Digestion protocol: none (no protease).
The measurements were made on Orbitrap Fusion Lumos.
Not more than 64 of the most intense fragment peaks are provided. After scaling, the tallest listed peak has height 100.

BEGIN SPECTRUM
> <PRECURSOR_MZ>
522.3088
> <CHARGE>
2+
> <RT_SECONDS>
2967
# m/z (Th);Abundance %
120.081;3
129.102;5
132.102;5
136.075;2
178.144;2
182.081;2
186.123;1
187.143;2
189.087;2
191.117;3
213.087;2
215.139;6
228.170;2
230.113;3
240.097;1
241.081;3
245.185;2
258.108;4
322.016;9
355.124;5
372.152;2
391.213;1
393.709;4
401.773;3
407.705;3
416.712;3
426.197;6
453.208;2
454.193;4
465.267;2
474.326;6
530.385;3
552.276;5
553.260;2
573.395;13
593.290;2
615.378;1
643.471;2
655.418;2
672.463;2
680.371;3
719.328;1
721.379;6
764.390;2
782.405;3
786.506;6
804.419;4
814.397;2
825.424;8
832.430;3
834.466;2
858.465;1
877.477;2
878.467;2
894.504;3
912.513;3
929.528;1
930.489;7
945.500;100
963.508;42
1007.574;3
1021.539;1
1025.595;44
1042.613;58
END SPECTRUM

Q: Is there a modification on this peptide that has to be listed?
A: No modification to report.

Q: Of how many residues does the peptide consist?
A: 9 residues in total.

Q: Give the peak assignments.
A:
132.102  y1 +L
245.185  y2 +L
474.326  y4 +KT
573.395  y5 +V
672.463  y6 +V
786.506  y7 +N
258.108  b2 +QE
372.152  b3 +N
912.513  b8
240.097  b2-18
241.081  b2-17
355.124  b3-17
453.208  b4-18
454.193  b4-17
552.276  b5-18
553.260  b5-17
680.371  b6-18
782.405  b7-17
391.213  b7-18^2
894.504  b8-18
230.113  a2

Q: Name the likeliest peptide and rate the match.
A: QENVVKTLL (prob. 99%)

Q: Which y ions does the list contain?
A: y1, y2, y4, y5, y6 and y7.

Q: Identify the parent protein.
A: G1/S-specific cyclin-E1 (CCNE1, P24864), residues 180 to 188.

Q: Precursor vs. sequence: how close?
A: Compared with the calculated m/z (522.3084), the error amounts to +0.8 ppm.

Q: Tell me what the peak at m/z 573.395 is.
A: The peak at m/z 573.395 comes from y5, that is, the last 5 residues (VKTLL), charge 1+.